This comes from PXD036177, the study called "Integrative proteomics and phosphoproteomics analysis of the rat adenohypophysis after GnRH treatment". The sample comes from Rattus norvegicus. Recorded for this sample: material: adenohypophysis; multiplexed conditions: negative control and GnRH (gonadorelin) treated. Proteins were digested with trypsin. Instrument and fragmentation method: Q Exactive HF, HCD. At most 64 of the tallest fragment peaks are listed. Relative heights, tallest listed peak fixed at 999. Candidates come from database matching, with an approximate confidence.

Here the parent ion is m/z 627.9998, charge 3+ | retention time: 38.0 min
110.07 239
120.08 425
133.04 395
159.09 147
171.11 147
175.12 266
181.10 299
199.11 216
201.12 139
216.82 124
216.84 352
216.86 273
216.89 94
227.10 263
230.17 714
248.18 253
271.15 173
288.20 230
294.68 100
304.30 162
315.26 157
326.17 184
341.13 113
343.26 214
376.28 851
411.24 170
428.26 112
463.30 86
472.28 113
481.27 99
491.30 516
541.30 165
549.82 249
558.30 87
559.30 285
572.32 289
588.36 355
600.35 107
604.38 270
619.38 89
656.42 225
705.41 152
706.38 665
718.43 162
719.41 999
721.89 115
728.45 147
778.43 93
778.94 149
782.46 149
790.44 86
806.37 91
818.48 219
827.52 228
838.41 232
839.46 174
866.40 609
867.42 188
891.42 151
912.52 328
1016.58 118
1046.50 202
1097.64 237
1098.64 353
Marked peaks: [(376.28, "y1"), (491.30, "y2"), (604.38, "y3"), (719.41, "y4"), (818.48, "y5"), (1016.58, "y7"), (559.30, "b3"), (706.38, "b4"), (866.40, "b5"), (541.30, "b3-H2O"), (1046.50, "b7-H2O"), (838.41, "a5"), (120.08, "imm F"), (133.04, "imm C(cam)"), (230.17, "whole tag")]
Possible sequences:
1. (+229.16)-NQSFC(+57.02)PTVN(+0.98)LDK(+229.16), probability 98%
Modified residues: a TMT 6/10/11-plex tag on the N-terminus, carbamidomethylation on C5, deamidation on N9 and a TMT 6/10/11-plex tag on K12 | Calculated monoisotopic mass: 1880.9708 Da | Precursor mass error: +3.6 ppm | Intensity explained: 43% | Bonds covered: 8 of 11 | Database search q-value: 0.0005 | Observed mass: 1880.978 Da | Residues whose order the peaks leave open: N1-S3, P6-T7